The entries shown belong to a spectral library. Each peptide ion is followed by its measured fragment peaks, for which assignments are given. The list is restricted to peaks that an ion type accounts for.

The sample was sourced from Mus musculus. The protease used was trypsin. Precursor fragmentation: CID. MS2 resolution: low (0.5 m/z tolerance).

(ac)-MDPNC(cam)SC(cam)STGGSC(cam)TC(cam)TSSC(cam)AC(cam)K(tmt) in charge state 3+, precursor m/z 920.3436
376.3	43	y1
521.9	23	y7++
536.3	100	y2
537.2	41	y2 iso1
607.3	69	y3
608.2	24	y3 iso1
767.4	54	y4
804.3	32	y12++
832.6	51	y13++
854.3	37	y5
1006.9	33	y16++
1050.6	25	y17++
1130.7	24	y18++
Match confidence: almost certain, 99%

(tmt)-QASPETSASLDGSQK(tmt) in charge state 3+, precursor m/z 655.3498
376.4	61	y1
377.3	10	y1 iso1
492.5	25	b8-H2O++
501.3	8	b8++
504.4	31	y2
516.3	11	b3
536.0	23	b9-H2O++
545.1	27	b9++
591.4	13	y3
592.5	100	b10-H2O++
601.6	14	b10++
648.3	24	y4
649.5	80	precursor-H2O+++
687.2	13	b12++
731.2	57	b13++
745.4	12	y5-H2O
746.5	7	y5-H2O iso1
763.4	27	y5
764.4	11	y5 iso1
843.4	6	b6
963.5	6	y7
1001.5	13	b8
1002.5	6	b8 iso1
Match confidence: almost certain, 99%